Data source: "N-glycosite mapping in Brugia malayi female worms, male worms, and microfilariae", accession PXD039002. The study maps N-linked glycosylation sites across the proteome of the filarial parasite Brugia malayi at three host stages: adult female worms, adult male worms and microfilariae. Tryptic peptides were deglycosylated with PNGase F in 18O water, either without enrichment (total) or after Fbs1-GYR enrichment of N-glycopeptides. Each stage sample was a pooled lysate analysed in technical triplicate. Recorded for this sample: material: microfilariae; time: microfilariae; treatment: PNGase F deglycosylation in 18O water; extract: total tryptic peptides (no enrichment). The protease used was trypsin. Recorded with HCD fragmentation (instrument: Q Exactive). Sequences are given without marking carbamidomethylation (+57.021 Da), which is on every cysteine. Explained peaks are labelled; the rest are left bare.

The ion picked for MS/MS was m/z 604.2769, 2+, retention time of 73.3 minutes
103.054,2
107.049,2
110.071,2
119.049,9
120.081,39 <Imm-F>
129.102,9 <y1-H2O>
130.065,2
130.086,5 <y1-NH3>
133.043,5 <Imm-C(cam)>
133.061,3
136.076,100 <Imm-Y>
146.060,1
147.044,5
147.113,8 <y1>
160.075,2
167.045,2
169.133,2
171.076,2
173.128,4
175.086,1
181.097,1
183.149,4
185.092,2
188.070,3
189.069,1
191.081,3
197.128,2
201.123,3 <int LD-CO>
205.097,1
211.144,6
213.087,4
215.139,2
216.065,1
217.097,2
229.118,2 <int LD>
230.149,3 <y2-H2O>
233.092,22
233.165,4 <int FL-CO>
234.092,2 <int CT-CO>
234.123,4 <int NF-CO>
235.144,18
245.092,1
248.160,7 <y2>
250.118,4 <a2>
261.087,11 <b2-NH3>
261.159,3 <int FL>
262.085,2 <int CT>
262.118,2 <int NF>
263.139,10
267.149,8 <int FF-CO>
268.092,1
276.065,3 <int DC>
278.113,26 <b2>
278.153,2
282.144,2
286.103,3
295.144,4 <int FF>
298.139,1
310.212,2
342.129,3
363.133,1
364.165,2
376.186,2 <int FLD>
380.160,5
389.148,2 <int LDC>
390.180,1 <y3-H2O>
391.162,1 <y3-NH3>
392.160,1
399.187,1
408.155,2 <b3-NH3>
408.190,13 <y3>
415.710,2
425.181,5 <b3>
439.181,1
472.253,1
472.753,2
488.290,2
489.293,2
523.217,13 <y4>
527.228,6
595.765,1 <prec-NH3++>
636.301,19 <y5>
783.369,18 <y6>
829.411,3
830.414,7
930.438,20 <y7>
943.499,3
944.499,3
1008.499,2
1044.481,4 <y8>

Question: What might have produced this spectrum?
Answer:
  YNFFLDCTK (prob. 99%)

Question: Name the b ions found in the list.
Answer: b2 and b3.

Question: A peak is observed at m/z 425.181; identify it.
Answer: m/z 425.181 is b3: the first 3 residues (YNF), charge 1+.

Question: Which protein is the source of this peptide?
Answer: T-complex protein 1 subunit eta (Bm1_22985, A0A8L7SQF4), residues 356 to 364; number of other genes with the same peptide: 1.

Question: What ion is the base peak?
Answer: That peak, m/z 136.076, is Imm-Y: the immonium ion of tyrosine.